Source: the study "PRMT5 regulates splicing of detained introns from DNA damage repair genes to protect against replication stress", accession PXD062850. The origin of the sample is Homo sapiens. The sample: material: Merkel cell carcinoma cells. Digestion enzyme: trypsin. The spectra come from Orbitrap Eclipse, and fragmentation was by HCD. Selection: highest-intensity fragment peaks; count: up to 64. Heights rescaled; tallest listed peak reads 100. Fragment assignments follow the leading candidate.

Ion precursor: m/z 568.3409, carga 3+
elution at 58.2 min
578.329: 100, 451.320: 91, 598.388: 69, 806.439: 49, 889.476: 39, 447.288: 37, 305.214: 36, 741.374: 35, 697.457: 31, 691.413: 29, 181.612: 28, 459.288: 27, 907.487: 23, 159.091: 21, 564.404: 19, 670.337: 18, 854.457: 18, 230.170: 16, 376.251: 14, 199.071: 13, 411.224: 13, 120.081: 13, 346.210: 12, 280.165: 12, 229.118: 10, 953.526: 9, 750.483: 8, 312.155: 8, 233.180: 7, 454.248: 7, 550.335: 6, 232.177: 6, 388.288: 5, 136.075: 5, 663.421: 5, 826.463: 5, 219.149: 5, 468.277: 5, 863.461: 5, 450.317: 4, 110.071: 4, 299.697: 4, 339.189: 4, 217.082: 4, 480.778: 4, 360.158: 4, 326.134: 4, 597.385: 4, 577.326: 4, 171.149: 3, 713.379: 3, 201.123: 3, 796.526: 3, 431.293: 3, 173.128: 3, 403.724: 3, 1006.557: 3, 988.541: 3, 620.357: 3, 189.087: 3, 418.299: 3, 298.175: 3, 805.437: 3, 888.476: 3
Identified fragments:
451.320 → y1 +K[TMTpro]
598.388 → y2 +F
299.697 → y2^2+
697.457 → y3 +V
796.526 → y4 +V
376.251 → b1 +[TMTpro]-A
447.288 → b2 +A
578.329 → b3 +M
691.413 → b4 +L
806.439 → b5 +D
907.487 → b6 +T
1006.557 → b7 +V
620.357 → y8-NH3^2+
889.476 → b6-H2O
988.541 → b7-H2O
550.335 → a3
663.421 → a4
173.128 → TV-CO internal
189.087 → DT-CO internal
199.071 → DT-H2O internal
201.123 → TV internal
217.082 → DT internal
229.118 → LD internal
346.210 → VVF internal
360.158 → MLD internal
120.081 → imm F
305.214 → intact tag
Top hit: [TMTpro]-AAMLDTVVFK[TMTpro] (99%)
Mods: a TMTpro tag on the N-terminus and a TMTpro tag on K10
Cleavages seen: 9 of 9
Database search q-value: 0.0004
Protein: 26S proteasome non-ATPase regulatory subunit 14 (PSMD14, O00487)
Taxon: Homo sapiens
Measured neutral mass: 1702.001 Da
Order taken from the database: none